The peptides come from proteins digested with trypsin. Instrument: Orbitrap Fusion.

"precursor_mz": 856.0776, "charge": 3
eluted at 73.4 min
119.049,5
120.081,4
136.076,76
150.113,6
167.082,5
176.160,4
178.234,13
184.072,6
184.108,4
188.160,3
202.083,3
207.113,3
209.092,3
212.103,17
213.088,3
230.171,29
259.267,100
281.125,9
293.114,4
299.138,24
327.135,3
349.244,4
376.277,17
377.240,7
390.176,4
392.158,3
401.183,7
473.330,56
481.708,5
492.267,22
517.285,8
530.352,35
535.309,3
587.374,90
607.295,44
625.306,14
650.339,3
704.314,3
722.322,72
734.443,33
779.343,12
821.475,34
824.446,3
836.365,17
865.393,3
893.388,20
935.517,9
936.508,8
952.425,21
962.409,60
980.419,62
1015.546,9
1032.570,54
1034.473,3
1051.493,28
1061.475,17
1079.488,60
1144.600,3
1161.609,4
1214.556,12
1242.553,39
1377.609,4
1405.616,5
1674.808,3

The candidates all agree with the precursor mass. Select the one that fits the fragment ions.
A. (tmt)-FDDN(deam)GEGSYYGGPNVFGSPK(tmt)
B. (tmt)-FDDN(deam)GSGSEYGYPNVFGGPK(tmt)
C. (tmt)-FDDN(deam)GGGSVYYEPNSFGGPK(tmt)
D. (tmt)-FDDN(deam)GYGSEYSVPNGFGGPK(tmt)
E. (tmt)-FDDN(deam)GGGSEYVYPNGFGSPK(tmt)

The answer is C, (tmt)-FDDN(deam)GGGSVYYEPNSFGGPK(tmt). Count of matched b and y ions: 7 for A, 10 for B, 20 for C, 10 for D and 13 for E.

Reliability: firm, 99%
Assigned peaks:
| m/z | ion |
|---|---|
| 120.08 | immonium F |
| 136.08 | immonium Y |
| 184.07 | internal-NS-H2O |
| 184.11 | internal-PN-CO |
| 202.08 | internal-NS |
| 212.10 | internal-PN |
| 230.17 | cleaved tag |
| 281.13 | internal-PNS-H2O |
| 293.11 | internal-YE |
| 299.14 | internal-PNS |
| 327.14 | internal-YY |
| 349.24 | a1 |
| 376.28 | y1 |
| 377.24 | b1 |
| 473.33 | y2 |
| 492.27 | b2 |
| 530.35 | y3 |
| 587.37 | y4 |
| 607.30 | b3 |
| 704.31 | b4-H2O |
| 722.32 | b4 |
| 734.44 | y5 |
| 779.34 | b5 |
| 821.48 | y6 |
| 836.37 | b6 |
| 865.39 | a7 |
| 893.39 | b7 |
| 935.52 | y7 |
| 952.43 | a8 |
| 962.41 | b8-H2O |
| 980.42 | b8 |
| 1015.55 | y8-NH3 |
| 1032.57 | y8 |
| 1051.49 | a9 |
| 1061.48 | b9-H2O |
| 1079.49 | b9 |
| 1161.61 | y9 |
| 1214.56 | a10 |
| 1242.55 | b10 |
| 1405.62 | b11 |